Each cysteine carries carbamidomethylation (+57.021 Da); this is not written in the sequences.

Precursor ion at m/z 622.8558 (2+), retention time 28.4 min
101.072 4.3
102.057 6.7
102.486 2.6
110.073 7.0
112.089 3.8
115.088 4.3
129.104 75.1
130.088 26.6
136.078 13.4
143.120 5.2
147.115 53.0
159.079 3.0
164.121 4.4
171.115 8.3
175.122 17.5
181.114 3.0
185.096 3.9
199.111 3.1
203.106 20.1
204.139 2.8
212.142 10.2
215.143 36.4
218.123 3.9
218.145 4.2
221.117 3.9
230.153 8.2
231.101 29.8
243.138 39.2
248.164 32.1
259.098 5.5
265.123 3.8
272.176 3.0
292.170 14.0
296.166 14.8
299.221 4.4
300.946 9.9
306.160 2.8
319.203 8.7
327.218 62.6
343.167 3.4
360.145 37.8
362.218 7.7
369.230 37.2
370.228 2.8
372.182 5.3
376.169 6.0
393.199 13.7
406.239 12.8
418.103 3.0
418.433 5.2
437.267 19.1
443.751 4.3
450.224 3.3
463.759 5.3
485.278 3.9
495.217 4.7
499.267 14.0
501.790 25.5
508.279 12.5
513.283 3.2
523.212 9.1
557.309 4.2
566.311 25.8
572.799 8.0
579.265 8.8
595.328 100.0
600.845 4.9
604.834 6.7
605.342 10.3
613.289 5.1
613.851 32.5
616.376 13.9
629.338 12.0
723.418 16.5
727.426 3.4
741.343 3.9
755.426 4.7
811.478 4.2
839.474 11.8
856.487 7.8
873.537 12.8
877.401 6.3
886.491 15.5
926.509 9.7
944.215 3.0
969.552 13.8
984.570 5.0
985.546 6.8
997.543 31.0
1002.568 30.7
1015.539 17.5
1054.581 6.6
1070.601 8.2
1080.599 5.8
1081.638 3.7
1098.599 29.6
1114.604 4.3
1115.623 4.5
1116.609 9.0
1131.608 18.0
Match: IEETRPLSATK (confidence 99%)
Share of listed intensity explained: 49%
Backbone bonds with an ion: 8 of 10
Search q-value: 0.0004
Organism: Brochothrix thermosphacta
Residues the ladder does not order: T4-R5, P6-L7
Fragment assignments: y1-H2O at 129.104, y1 at 147.115, b2 at 243.138, int EET at 360.145, a2 at 215.143, p-H2O^2 at 613.851, y2 at 248.164, b9 at 997.543, y9 at 1002.568, b10 at 1098.599, y1-NH3 at 130.088, y10^2 at 566.311, y9^2 at 501.790, y8^2 at 437.267, y10 at 1131.608, y6 at 616.376, a9 at 969.552, y4 at 406.239, b5 at 629.338, b7 at 839.474, b8 at 926.509, y3 at 319.203, y2-H2O at 230.153, a10 at 1070.601, y9-NH3 at 985.546, imm. E at 102.057, b8^2 at 463.759, b3 at 372.182, y9-H2O at 984.570, y10-H2O^2 at 557.309, a7 at 811.478, imm. R-NH3 at 112.089

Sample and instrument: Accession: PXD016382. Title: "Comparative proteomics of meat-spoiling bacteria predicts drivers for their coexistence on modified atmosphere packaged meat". Sample details: material: bacterial cells; medium: meat simulation medium; time: exponential growth phase. Protease for the digest: trypsin. Tandem mass spectra were obtained on Q Exactive HF-X by means of HCD fragmentation.